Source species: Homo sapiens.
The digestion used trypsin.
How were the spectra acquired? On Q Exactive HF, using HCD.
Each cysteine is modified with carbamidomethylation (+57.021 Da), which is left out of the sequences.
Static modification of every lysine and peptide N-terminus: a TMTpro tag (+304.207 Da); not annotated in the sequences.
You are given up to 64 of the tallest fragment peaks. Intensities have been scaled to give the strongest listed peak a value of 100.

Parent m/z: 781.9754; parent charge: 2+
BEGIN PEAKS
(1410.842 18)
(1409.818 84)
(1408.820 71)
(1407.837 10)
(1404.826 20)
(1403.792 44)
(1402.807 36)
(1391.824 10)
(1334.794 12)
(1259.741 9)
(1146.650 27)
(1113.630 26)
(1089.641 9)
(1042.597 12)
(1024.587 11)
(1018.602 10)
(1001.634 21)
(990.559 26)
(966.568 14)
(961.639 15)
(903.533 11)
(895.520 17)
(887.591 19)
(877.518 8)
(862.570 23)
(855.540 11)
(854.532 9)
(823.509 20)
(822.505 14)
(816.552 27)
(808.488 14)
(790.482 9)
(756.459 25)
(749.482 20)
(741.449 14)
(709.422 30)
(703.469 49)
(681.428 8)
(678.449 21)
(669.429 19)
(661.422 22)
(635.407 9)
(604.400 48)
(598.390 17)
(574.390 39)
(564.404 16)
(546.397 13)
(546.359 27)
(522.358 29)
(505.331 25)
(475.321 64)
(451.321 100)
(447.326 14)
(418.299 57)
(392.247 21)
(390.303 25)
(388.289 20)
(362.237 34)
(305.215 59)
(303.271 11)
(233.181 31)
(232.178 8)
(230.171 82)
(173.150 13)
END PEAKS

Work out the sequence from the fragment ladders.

The precursor appears at m/z 781.9754 with charge 2+; its neutral mass is 1561.936 Da.

y ions: C-terminus first, starting mass water plus a proton (19.018):
y1 451.321: +432.303 = K(+304.21)
y2 598.390: +147.069 = F
y3 741.449: +143.059 = E(+14.02)
y4 854.532: +113.083 = L/I
Spacing between the final y ion and MH+: 708.41 = a gap that this step does not resolve

b-ion ladder, read starting at the N-terminus, from a single proton (1.007):
b1 362.237: +361.230 = G with the terminal +304.21
b2 475.321: +113.084 = L/I
b3 546.359: +71.038 = A
b4 709.422: +163.063 = Y
b5 822.505: +113.083 = L/I
Subtracting water and the last b ion from MH+: 722.43 = a gap that this step does not resolve

Sequence matched: GIAYIE[Methyl]FK (theoretical mass 1561.937 Da). The masses do not tell L from I, so that choice is not read from the ladders.

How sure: 0.90
Explained peaks: 451.321 [y1+], 475.321 [b2+], 305.215 [intact tag], 362.237 [b1+], 709.422 [b4+], 546.359 [b3+], 598.390 [y2+], 741.449 [y3+], 447.326 [a2+], 822.505 [b5+], 854.532 [y4+], 681.428 [a4+]